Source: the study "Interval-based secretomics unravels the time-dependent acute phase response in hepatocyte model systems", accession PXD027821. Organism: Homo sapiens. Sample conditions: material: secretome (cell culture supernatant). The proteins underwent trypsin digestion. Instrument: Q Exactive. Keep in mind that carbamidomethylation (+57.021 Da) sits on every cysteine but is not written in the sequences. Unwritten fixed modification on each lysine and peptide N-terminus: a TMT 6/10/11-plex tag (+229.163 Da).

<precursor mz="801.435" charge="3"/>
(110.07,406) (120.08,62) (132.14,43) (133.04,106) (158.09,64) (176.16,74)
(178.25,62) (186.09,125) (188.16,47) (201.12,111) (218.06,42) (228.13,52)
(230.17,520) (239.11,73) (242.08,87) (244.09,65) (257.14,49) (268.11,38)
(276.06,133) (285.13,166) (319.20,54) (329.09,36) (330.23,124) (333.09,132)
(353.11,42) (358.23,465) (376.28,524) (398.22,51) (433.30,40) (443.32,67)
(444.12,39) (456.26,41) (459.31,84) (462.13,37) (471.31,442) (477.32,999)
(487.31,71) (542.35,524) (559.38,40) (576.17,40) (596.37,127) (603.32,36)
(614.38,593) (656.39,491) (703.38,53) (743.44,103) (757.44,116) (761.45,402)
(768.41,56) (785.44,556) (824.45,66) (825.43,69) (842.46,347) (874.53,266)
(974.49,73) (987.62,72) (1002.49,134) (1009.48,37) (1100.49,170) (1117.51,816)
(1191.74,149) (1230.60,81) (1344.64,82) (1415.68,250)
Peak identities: 376.28 = y1 | 477.32 = y2 | 614.38 = y3 | 761.45 = y4 | 874.53 = y5 | 987.62 = y6 | 358.23 = b1 | 471.31 = b2 | 542.35 = b3 | 656.39 = b4 | 785.44 = b5 | 842.46 = b6 | 1002.49 = b7 | 1117.51 = b8 | 1230.60 = b9 | 1344.64 = b10 | 1415.68 = b11 | 459.31 = y2-H2O | 596.37 = y3-H2O | 743.44 = y4-H2O | 768.41 = b5-NH3 | 824.45 = b6-H2O | 825.43 = b6-NH3 | 1100.49 = b8-NH3 | 330.23 = a1 | 443.32 = a2 | 757.44 = a5 | 974.49 = a7 | 158.09 = int(AN-CO) | 186.09 = int(AN) | 218.06 = int(GC) | 228.13 = int(IN) | 239.11 = int(HT) | 244.09 = int(NE) | 257.14 = int(FH-CO) | 276.06 = int(CD) | 285.13 = int(FH) | 333.09 = int(GCD) | 398.22 = int(IFH) | 462.13 = int(EGCD) | 110.07 = imm(H) | 120.08 = imm(F) | 133.04 = imm(C(cam)) | 230.17 = cleaved tag
Assignment: QLANEGCDINAIIFHTK
ID confidence: high
Other candidates: none
Mods: only the fixed ones | Formula: C100[13C]8H174N26[15N]2O31S | Calculated monoisotopic mass: 2401.2830 Da | Matched intensity: 90% | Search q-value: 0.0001 | Species: Homo sapiens | Order taken from the database: none